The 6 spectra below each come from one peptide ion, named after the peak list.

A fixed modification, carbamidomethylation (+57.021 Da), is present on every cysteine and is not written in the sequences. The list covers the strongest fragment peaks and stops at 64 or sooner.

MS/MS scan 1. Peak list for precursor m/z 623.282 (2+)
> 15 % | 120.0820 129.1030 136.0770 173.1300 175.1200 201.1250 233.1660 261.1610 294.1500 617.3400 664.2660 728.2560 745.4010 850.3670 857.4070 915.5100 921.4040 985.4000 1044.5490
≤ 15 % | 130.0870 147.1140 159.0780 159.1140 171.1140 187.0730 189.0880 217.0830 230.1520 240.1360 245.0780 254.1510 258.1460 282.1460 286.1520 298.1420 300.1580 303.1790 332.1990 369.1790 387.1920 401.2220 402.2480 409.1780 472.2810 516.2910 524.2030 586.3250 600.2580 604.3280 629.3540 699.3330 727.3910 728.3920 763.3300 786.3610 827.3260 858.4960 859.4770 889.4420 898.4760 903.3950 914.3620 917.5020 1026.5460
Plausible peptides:
1. FLASVGM(ox)DDM(ox)K - high
From protein: Glycolipid transfer protein 1 (GLTP1, O22797)
Observed mass: 1244.549 Da
Stretches of unproven order: F1-L2, G6-M7
Fragment annotation: immonium F (120.0820) | y1-H2O (129.1030) | y1-NH3 (130.0870) | y1 (147.1140) | y2-CH4SO (230.1520) | a2 (233.1660) | internal-ASV-H2O (240.1360) | internal-ASV (258.1460) | b2 (261.1610) | y2 (294.1500) | b3 (332.1990) | b4-H2O (401.2220) | y3 (409.1780) | y4 (524.2030) | y6-CH4SO (664.2660) | y6 (728.2560) | y7-CH4SO (763.3300) | y7 (827.3260) | y8-CH4SO (850.3670) | y8 (914.3620) | y9-CH4SO (921.4040) | y9 (985.4000)

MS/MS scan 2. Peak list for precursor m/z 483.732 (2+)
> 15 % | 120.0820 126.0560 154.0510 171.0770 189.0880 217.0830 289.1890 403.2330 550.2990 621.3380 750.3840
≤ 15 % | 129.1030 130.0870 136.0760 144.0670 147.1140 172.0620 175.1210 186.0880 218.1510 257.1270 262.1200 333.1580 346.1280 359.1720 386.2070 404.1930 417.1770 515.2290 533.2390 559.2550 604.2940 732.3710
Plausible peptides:
1. SEEAFNAAK - high
Observed mass: 965.449 Da
Stretches of unproven order: S1-E2
Fragment annotation: immonium F (120.0820) | y1-H2O (129.1030) | y1-NH3 (130.0870) | y1 (147.1140) | internal-NA (186.0880) | a2 (189.0880) | b2 (217.0830) | y2 (218.1510) | internal-NAA (257.1270) | internal-FN (262.1200) | y3 (289.1890) | internal-AFN (333.1580) | b3 (346.1280) | y4-NH3 (386.2070) | y4 (403.2330) | internal-AFNA (404.1930) | y5 (550.2990) | y6 (621.3380) | y7-H2O (732.3710) | y7 (750.3840)

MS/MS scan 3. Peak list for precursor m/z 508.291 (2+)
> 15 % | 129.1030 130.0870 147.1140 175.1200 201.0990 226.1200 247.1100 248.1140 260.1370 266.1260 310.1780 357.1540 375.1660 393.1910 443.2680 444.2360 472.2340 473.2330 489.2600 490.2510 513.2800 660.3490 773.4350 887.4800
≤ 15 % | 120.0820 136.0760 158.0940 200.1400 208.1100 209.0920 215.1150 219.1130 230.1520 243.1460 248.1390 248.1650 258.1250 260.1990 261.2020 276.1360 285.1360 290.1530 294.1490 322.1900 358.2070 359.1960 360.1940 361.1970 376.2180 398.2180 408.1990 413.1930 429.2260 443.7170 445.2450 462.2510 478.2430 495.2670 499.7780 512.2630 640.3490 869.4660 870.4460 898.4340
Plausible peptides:
1. KNIFHQTK - high
Observed mass: 1014.567 Da
Stretches of unproven order: none
Fragment annotation: immonium F (120.0820) | y1-H2O (129.1030) | y1-NH3 (130.0870) | y1 (147.1140) | b2-NH3 (226.1200) | y2-H2O (230.1520) | b2 (243.1460) | y4-H2O²⁺ (248.1390) | y2 (248.1650) | y3-H2O (358.2070) | y3-NH3 (359.1960) | y3 (376.2180) | internal-IFH (398.2180) | internal-FHQ (413.1930) | y7²⁺ (444.2360) | y4-H2O (495.2670) | precursor-NH3²⁺ (499.7780) | internal-NIFH (512.2630) | y4 (513.2800) | b5 (640.3490) | y5 (660.3490) | y6 (773.4350) | b7 (869.4660) | y7-NH3 (870.4460) | y7 (887.4800)

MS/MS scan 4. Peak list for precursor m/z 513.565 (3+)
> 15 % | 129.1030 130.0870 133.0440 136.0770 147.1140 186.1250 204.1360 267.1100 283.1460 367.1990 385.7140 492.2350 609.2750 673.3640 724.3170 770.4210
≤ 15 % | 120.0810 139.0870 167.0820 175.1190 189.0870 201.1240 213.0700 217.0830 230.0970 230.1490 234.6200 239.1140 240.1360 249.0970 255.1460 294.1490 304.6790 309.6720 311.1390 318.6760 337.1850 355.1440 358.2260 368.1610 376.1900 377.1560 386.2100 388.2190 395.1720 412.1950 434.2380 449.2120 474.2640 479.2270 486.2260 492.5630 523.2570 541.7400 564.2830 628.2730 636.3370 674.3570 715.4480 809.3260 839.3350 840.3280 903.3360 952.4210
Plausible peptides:
1. HEQKLDCGGGYM(ox)K - high
Observed mass: 1537.673 Da
Stretches of unproven order: H1-E2
Fragment annotation: y1-H2O (129.1030) | y1-NH3 (130.0870) | immonium C(cam) (133.0440) | immonium Y (136.0770) | y1 (147.1140) | y2-CH4SO (230.1490) | a2 (239.1140) | b2-H2O (249.0970) | b2 (267.1100) | y2 (294.1490) | b5-H2O²⁺ (309.6720) | b5²⁺ (318.6760) | b6²⁺ (376.1900) | b3-H2O (377.1560) | b3 (395.1720) | b4 (523.2570) | b10²⁺ (541.7400) | y6-CH4SO (564.2830) | y6 (628.2730) | b5 (636.3370) | y8-CH4SO (839.3350) | y8 (903.3360) | y9-CH4SO (952.4210)

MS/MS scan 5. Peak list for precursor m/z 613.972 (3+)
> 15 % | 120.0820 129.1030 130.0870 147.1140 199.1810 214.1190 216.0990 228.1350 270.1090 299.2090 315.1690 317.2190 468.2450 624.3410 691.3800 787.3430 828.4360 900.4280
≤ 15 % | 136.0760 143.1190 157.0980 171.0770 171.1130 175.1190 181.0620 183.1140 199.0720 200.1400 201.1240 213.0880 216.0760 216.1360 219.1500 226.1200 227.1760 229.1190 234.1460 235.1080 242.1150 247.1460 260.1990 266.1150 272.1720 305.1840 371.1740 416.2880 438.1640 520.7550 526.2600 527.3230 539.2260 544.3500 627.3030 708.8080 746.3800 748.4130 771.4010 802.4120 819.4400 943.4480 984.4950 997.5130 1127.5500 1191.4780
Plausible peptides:
1. SQVFSTAADNQM(ox)QVGIK - high
Observed mass: 1838.894 Da
Stretches of unproven order: S1-Q2, F4-N10
Fragment annotation: immonium F (120.0820) | y1-H2O (129.1030) | y1-NH3 (130.0870) | y1 (147.1140) | b2-NH3 (199.0720) | b2 (216.0990) | y2 (260.1990) | y3-H2O (299.2090) | b3 (315.1690) | y3 (317.2190) | y4 (416.2880) | y5-NH3 (527.3230) | y5 (544.3500) | y6 (691.3800) | y7-NH3 (802.4120) | y7 (819.4400)

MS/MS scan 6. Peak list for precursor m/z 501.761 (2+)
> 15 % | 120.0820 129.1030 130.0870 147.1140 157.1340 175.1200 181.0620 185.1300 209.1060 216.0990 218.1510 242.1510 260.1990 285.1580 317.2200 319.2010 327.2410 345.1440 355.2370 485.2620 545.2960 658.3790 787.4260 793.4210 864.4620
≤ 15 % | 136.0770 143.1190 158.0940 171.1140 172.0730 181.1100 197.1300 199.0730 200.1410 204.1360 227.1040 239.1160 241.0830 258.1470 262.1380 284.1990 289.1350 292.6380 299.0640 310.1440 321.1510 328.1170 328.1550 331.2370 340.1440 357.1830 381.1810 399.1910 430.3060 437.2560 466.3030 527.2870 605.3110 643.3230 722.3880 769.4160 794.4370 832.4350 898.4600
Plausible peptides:
1. SQEIPETAK - high
Observed mass: 1001.507 Da
Stretches of unproven order: S1-Q2, P5-E6
Fragment annotation: y1-H2O (129.1030) | y1-NH3 (130.0870) | y1 (147.1140) | b2-NH3 (199.0730) | y2-H2O (200.1410) | b2 (216.0990) | y2 (218.1510) | internal-PET-H2O (310.1440) | y3 (319.2010) | b3-NH3 (328.1170) | internal-PET (328.1550) | b3 (345.1440) | internal-PETA (399.1910) | y5-H2O (527.2870) | y5 (545.2960) | y6 (658.3790) | y7-H2O (769.4160) | y7 (787.4260) | y8-NH3 (898.4600)

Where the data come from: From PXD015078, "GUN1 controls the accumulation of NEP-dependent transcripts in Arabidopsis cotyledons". The sample originates from Arabidopsis thaliana. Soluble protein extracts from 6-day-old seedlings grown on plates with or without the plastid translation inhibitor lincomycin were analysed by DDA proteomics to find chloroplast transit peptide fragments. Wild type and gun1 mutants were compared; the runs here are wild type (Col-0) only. The enzyme used for digestion was trypsin. Instrument of acquisition: Q Exactive.